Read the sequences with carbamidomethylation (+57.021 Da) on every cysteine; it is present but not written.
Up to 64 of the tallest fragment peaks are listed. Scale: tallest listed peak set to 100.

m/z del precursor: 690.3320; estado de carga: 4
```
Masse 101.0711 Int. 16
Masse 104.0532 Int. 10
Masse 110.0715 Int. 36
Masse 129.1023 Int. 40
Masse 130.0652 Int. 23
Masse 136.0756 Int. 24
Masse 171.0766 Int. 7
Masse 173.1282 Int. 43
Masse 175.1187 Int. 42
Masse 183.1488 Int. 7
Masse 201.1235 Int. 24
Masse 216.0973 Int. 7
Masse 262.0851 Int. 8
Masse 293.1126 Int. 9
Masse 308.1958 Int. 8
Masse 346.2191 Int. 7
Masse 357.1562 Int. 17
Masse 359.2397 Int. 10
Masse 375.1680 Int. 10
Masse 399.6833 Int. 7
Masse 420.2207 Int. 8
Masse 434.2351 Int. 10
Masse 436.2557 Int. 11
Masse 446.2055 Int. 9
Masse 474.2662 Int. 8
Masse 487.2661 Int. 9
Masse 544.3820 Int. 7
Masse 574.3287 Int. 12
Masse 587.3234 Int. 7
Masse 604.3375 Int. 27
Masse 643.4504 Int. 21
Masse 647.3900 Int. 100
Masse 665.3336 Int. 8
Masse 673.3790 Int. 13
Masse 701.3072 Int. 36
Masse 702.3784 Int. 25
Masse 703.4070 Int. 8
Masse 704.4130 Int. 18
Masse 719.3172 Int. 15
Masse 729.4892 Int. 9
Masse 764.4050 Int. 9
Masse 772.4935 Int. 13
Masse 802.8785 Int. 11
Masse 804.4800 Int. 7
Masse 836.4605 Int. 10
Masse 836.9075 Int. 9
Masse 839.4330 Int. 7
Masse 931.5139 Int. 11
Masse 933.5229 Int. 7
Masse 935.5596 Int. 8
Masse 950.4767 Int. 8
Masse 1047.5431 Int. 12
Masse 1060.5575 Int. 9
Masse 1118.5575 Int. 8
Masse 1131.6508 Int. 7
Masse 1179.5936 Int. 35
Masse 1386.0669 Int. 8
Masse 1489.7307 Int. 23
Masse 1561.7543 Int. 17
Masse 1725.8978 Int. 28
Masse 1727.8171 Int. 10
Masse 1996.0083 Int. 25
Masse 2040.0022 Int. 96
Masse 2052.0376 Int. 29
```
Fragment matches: 175.1187 = y1 +R; 346.2191 = y2 +K[Carbamyl]; 574.3287 = y4 +VE; 836.4605 = y6 +YV; 487.2661 = y7^2 +H; 1060.5575 = y8 +S; 587.3234 = y9^2 +I; 1489.7307 = y13; 802.8785 = y14^2 +D; 2040.0022 = y18; 262.0851 = b2 +CT; 375.1680 = b3 +L; 446.2055 = b4 +A; 719.3172 = b6 +WS; 357.1562 = b3-H2O; 701.3072 = b6-H2O; 308.1958 = int(PPL); 436.2557 = int(PPLQ); 101.0711 = imm Q; 110.0715 = imm H; 136.0756 = imm Y
Ranked matches:
- CTLAWSPPLQDGGSDISHYVVEK[Carbamyl]R [good]
PTMs: carbamylation on K23 | Calculated mass: 2757.3181 Da | Mass error: -6.9 ppm | Backbone bonds with an ion: 13 of 23 | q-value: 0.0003 | From protein: Titin (Ttn, A2ASS6) | Location: 25525-25548 | Species: Mus musculus | Neutral mass: 2757.299 Da | Residues the ladder does not order: C1-T2, W5-S6, P7-Q10, G12-D15, Y19-V20, V21-E22

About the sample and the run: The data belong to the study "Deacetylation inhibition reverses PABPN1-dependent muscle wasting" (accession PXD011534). This sample is of Mus musculus origin. The sample: genotype: PABPN1 knockdown (shRNA); extract: acetyl-lysine peptide enrichment. Cleaved with trypsin. For these measurements the instrument was Q Exactive.